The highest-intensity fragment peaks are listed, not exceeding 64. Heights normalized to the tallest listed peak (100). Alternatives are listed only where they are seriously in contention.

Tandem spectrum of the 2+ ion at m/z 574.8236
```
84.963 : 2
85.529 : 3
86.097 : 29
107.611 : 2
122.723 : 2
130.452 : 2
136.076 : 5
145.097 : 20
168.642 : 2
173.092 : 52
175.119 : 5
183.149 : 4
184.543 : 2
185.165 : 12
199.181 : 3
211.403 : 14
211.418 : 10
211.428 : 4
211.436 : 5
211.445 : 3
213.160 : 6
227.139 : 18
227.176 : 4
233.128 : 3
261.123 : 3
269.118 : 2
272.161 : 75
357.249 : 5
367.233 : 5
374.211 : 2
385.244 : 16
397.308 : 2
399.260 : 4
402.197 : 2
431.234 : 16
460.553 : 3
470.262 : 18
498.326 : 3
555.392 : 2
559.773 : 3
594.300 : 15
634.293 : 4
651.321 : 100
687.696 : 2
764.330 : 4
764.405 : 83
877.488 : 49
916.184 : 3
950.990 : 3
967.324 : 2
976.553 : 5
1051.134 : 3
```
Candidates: {"TAVILGYGGAAR": "99%"}
Mods: none; Formula: C51H85N15O15; Explained intensity: 79%; Bonds covered: 8 of 11; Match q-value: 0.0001; Source protein: Shikimate dehydrogenase (NADP(+)) (aroE, P74591); Location: 127-138; Protein's organism: Synechocystis sp.; Residues the ladder does not order: T1-A2, G9-A11
Interpreted peaks: {"L/I immonium": 86.097, "Y immonium": 136.076, "a2": 145.097, "b2": 173.092, "y1": 175.119, "int VI-CO": 185.165, "int IL-CO": 199.181, "int VI": 213.160, "int IL": 227.176, "b3": 272.161, "a4": 357.249, "b4-H2O": 367.233, "y4": 374.211, "b4": 385.244, "y5": 431.234, "b5": 498.326, "y6": 594.300, "y7-NH3": 634.293, "y7": 651.321, "y8": 764.405, "y9": 877.488, "y10": 976.553}

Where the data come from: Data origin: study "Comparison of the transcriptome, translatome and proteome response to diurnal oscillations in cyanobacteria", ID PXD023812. The sample originates from Synechocystis sp. PCC 6803 substr. GT-I. Experimental condition: strain: PCC 6803 substrain GT-I; material: cells; medium: BG-11; setting: turbidostat photobioreactor, artificial day-night light regime, 7% CO2. Protease used: trypsin. Spectra were recorded on Q Exactive HF using HCD fragmentation.